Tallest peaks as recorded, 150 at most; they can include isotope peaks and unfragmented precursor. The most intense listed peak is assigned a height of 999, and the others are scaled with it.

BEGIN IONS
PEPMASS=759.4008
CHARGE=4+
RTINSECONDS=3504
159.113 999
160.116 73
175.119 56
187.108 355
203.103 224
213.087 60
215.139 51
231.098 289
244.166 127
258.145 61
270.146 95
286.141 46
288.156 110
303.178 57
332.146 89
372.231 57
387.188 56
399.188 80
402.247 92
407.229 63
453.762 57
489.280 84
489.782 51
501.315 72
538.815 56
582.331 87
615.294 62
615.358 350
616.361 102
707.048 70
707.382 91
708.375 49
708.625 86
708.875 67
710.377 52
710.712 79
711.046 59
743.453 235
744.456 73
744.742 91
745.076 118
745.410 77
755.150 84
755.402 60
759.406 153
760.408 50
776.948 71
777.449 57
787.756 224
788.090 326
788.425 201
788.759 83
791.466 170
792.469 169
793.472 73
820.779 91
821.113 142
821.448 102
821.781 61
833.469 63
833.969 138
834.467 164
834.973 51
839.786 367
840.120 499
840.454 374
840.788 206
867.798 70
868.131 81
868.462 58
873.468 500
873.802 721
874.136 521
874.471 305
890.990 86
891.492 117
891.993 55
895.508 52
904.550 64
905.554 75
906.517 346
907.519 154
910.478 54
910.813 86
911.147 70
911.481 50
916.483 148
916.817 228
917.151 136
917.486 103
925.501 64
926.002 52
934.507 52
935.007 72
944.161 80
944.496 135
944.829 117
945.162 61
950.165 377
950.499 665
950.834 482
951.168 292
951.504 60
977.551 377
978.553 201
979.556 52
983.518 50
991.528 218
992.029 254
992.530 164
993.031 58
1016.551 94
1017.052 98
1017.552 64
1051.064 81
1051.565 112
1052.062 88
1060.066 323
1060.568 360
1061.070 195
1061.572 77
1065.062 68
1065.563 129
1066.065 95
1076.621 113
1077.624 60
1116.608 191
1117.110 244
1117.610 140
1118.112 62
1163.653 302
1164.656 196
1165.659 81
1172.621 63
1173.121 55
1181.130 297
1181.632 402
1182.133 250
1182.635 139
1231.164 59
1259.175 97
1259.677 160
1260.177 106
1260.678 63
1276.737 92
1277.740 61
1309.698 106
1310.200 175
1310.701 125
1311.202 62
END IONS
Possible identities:
1. SVTETGVELSNEERNLLSVAYKNVVGAR 99%
Formula: C129H216N38O46 | Calculated monoisotopic mass: 3033.5731 Da | Error: +0.3 ppm | Intensity explained: 80% | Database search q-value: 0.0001 | Neutral mass: 3033.574 Da | Order not shown by the fragments: S1-V2, N11-L16, G26-A27
Annotation: 175.119 y1, 303.178 y3, 402.247 y4, 501.315 y5, 615.358 y6, 743.453 y7, 372.231 y7 2+, 906.517 y8, 453.762 y8 2+, 977.551 y9, 489.280 y9 2+, 1076.621 y10, 538.815 y10 2+, 1163.653 y11, 582.331 y11 2+, 1276.737 y12, 1016.551 y18 2+, 1060.066 y19 2+, 707.048 y19 3+, 1116.608 y20 2+, 744.742 y20 3+, 1181.130 y21 2+, 787.756 y21 3+, 820.779 y22 3+, 1259.175 y23 2+, 839.786 y23 3+, 1309.698 y24 2+, 873.468 y24 3+, 916.483 y25 3+, 950.165 y26 3+, 187.108 b2, 288.156 b3, 1051.064 y19-H2O 2+, 1172.621 y21-NH3 2+, 270.146 b3-H2O, 399.188 b4-H2O, 159.113 a2, 755.150 precursor-NH3 4+, 759.406 precursor 4+, 203.103 int. TE-CO, 213.087 int. TE-H2O, 231.098 int. TE, 258.145 int. TGV, 286.141 int. GVE, 332.146 int. TET, 387.188 int. ETGV, 160.116 a2 isotope, 489.782 y9 2+ isotope, 616.361 y6 isotope, 707.382 y19 3+ isotope, 744.456 y7 isotope, 745.076 y20 3+ isotope, 745.410 y20 3+ 2nd isotope, 755.402 precursor-NH3 4+ isotope, 788.090 y21 3+ isotope, 788.425 y21 3+ 2nd isotope, 788.759 y21 3+ 3rd isotope, 821.113 y22 3+ isotope, 821.448 y22 3+ 2nd isotope, 821.781 y22 3+ 3rd isotope, 840.120 y23 3+ isotope, 840.454 y23 3+ 2nd isotope, 840.788 y23 3+ 3rd isotope, 873.802 y24 3+ isotope, 874.136 y24 3+ 2nd isotope, 874.471 y24 3+ 3rd isotope, 907.519 y8 isotope, 916.817 y25 3+ isotope, 917.151 y25 3+ 2nd isotope, 917.486 y25 3+ 3rd isotope, 950.499 y26 3+ isotope, 950.834 y26 3+ 2nd isotope, 951.168 y26 3+ 3rd isotope, 978.553 y9 isotope, 979.556 y9 2nd isotope, 1017.052 y18 2+ isotope, 1017.552 y18 2+ 2nd isotope, 1051.565 y19-H2O 2+ isotope, 1052.062 y19-H2O 2+ 2nd isotope, 1060.568 y19 2+ isotope, 1061.070 y19 2+ 2nd isotope, 1061.572 y19 2+ 3rd isotope, 1077.624 y10 isotope, 1117.110 y20 2+ isotope, 1117.610 y20 2+ 2nd isotope, 1118.112 y20 2+ 3rd isotope, 1164.656 y11 isotope, 1173.121 y21-NH3 2+ isotope, 1181.632 y21 2+ isotope, 1182.133 y21 2+ 2nd isotope, 1182.635 y21 2+ 3rd isotope, 1259.677 y23 2+ isotope, 1260.177 y23 2+ 2nd isotope, 1260.678 y23 2+ 3rd isotope, 1277.740 y12 isotope, 1310.200 y24 2+ isotope, 1310.701 y24 2+ 2nd isotope, 1311.202 y24 2+ 3rd isotope
Probable co-eluting peptide: LLQRDVEIRLESVNNSNFIGTILYPK [z=4] - 244.166 y2, 407.229 y3, 791.466 y7, 904.550 y8, 1165.659 y10

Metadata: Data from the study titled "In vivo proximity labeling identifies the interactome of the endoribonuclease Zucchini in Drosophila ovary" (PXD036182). Sampled organism(s): Drosophila melanogaster. The sample: material: ovary; genotype: transgenic Zucchini-TurboID; treatment: bait: Zucchini-TurboID; extract: streptavidin-enriched biotinylated peptides. enzyme=trypsin. Instrument used: Orbitrap Eclipse. Fragmentation used: HCD.